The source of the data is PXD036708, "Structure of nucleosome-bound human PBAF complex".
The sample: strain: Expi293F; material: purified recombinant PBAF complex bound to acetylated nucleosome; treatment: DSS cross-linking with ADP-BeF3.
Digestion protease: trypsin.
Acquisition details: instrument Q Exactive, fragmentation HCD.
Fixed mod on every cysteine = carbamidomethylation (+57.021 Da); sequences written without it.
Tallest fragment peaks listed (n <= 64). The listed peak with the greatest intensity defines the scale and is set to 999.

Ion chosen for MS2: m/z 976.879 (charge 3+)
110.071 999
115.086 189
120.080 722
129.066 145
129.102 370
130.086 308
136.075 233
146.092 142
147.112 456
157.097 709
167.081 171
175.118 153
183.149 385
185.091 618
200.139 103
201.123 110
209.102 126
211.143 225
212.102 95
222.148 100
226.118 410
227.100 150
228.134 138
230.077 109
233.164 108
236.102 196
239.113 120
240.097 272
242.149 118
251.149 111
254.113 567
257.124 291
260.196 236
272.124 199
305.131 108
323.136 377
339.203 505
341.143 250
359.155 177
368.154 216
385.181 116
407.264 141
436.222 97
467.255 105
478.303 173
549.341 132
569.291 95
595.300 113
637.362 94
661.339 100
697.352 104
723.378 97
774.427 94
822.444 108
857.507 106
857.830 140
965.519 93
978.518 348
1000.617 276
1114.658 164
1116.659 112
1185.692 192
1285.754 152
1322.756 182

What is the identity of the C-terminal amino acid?
Lysine [K].

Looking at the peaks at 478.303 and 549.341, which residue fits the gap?
Spacing 71.038 -> alanine (A), residue mass 71.037.

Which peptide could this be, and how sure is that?
  SPSSPLQQQQVLSILHANPQLLAAFIK: very high, 99%

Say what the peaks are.
147.112: y1 +K
260.196: y2 +I
407.264: y3 +F
478.303: y4 +A
549.341: y5 +A
1000.617: y9
1114.658: y10 +N
1185.692: y11 +A
1322.756: y12 +H
1285.754: y23^2
185.091: b2 +SP
272.124: b3 +S
359.155: b4 +S
569.291: b6 +PL
697.352: b7 +Q
129.102: y1-18
130.086: y1-17
167.081: b2-18
254.113: b3-18
341.143: b4-18
157.097: a2
183.149: PL-28 internal
200.139: QV-28 internal
201.123: LS internal
209.102: HA internal
211.143: PL internal
212.102: NP internal
226.118: PQ internal
228.134: QV internal
242.149: LQ internal
251.149: LH internal
257.124: QQ internal
339.203: PLQ internal
385.181: QQQ internal
723.378: PLQQQQ internal
110.071: immonium H
120.080: immonium F

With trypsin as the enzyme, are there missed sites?
Count: 0.

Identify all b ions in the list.
b2, b3, b4, b6 and b7.